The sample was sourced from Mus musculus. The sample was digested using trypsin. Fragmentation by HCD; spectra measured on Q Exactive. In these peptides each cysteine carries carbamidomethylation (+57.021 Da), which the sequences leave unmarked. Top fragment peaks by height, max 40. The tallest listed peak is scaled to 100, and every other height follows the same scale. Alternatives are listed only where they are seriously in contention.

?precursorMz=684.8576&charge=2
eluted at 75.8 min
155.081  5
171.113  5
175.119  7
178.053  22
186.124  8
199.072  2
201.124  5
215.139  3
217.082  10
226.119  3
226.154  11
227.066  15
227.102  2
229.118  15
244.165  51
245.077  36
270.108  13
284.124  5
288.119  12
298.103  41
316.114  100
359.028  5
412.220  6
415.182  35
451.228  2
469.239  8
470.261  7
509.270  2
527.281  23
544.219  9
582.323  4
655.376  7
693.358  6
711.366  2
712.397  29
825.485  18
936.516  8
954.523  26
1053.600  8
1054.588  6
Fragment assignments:
- y2, 244.165
- y4, 470.261
- y5, 527.281
- y6, 655.376
- y7, 712.397
- y8, 825.485
- y9, 954.523
- y10, 1053.600
- b2, 245.077
- b3, 316.114
- b4, 415.182
- b5, 544.219
- y2-H2O, 226.154
- y5-H2O, 509.270
- y9-H2O, 936.516
- b2-H2O, 227.066
- b3-H2O, 298.103
- a2, 217.082
- a3, 288.119
- internal GP, 155.081
- internal AV, 171.113
- internal GK, 186.124
- internal VE-CO, 201.124
- internal PE, 227.102
- internal VE, 229.118
- internal GPE, 284.124
- internal KGPE, 412.220
Candidate: [Formyl]-DTAVELGKGPEPK
Posterior probability: 85%
Close rivals: something else, 15%
Modifications: formylation on the N-terminus; Molecular formula: C59H97N15O22; Precursor mass error: +5.4 ppm; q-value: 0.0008; Organism: Mus musculus; Neutral mass: 1367.701 Da; Residues whose order the peaks leave open: D1-T2, P10-E11, P12-K13